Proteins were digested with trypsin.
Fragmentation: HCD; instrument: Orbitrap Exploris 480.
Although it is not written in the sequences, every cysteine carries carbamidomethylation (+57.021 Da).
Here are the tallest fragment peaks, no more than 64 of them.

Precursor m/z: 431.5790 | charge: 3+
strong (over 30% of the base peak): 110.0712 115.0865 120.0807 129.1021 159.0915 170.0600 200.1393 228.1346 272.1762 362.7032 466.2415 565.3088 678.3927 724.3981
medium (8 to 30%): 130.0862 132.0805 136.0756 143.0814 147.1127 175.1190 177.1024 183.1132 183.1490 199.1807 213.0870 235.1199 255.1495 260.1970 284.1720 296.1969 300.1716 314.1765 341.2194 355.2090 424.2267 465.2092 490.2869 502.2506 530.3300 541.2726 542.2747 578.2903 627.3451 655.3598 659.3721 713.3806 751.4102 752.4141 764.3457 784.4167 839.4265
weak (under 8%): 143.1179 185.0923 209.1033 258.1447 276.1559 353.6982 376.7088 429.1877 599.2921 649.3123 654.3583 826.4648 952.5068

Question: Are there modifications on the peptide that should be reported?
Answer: No, there is none to report.

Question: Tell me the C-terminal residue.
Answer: Lysine (K)

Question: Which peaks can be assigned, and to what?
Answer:
  147.11 y1
  260.20 y2
  490.29 y4
  627.35 y5
  314.18 y5^2
  724.40 y6
  362.70 y6^2
  839.43 y7
  952.51 y8
  228.13 b2
  341.22 b3
  129.10 y1-H2O
  130.09 y1-NH3
  353.70 y6-H2O^2
  200.14 a2
  465.21 int PHTE
  578.29 int PHTEI
  110.07 immonium H

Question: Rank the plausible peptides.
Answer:
  INLLDPHTEIK 99%

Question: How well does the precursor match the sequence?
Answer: Against the calculated m/z of 431.5785, the error is +1.2 ppm.

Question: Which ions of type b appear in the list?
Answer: b2 and b3.